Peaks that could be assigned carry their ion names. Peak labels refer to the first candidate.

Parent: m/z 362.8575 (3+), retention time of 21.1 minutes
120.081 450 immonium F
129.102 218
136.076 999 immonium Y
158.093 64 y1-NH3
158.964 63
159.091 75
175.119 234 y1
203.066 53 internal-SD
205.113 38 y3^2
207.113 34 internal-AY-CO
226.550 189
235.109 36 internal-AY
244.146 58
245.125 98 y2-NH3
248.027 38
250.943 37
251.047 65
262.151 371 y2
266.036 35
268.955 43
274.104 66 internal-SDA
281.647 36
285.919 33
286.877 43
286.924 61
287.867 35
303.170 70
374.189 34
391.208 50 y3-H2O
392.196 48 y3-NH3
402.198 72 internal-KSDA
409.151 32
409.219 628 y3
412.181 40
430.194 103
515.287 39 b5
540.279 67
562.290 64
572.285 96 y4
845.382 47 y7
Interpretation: IKSDAYFSR [0.98]
Chemical formula: C49H75N13O15
Monoisotopic mass: 1085.5506 Da
Error: +0.1 ppm
Intensity explained: 70%
Bond coverage: 5 of 8
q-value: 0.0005

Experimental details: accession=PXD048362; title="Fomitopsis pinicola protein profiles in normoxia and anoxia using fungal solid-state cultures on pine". Organism(s): Fomitopsis pinicola. The enzyme used for digestion was trypsin. Spectrometer: Orbitrap Exploris 480.